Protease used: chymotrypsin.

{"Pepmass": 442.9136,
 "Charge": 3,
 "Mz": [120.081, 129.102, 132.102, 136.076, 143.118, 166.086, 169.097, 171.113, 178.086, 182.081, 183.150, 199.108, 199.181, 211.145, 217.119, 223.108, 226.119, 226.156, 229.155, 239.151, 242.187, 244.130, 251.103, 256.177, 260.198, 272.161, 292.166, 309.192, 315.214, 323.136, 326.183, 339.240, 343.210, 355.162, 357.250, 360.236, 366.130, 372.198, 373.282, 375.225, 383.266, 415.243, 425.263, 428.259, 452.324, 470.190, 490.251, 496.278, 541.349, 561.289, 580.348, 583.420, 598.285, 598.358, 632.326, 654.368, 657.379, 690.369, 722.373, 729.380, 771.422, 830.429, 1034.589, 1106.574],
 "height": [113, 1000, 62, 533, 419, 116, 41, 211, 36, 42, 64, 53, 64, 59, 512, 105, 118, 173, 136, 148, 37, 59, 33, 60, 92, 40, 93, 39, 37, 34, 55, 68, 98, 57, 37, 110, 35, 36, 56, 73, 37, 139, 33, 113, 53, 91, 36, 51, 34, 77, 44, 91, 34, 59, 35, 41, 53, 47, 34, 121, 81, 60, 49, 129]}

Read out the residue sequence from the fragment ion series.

Precursor neutral mass is 1325.719 Da (m/z 442.9136, charge state 3+).

The y series goes from the C-terminus, and its starting value is water plus a proton (19.018):
y1 132.102: +113.084 = L/I
y2 260.198: +128.096 = K
y3 375.225: +115.027 = D
y4 490.251: +115.026 = D
y5 561.289: +71.038 = A
y6 632.326: +71.037 = A
y7 729.380: +97.054 = P
y8 830.429: +101.049 = T
Last y -> MH+ (whole peptide): 496.30 = a gap of unknown composition

In the b series, reading runs from the N-terminus and begins at a proton (1.007):
b2 171.113: +170.106 = a gap, perhaps A + V, or G + L/I
b3 272.161: +101.048 = T
b? 598.358: +326.197 = a gap of unknown composition

b 272.161 plus y 830.429 differs from the neutral mass plus two protons by 225.14 = a gap, perhaps K + P

Combined: [170.106]T[225.14]TPAADDKL. These steps give only the mass of each gap. L = Leu or Ile.

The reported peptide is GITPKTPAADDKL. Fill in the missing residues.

- GI: calculated 170.106, observed 170.106
- PK: calculated 225.148, observed 225.14
Whole peptide: calculated 1325.719 Da, measured 1325.719.

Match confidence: 0.99
Peak labels: a2 (143.118) | b2 (171.113) | y7 (729.380) | y2 (260.198) | y5 (561.289) | y3 (375.225) | y1 (132.102) | y8 (830.429) | b6 (598.358) | b6-H2O (580.348) | b3 (272.161) | y2-H2O (242.187) | y4 (490.251) | y6 (632.326)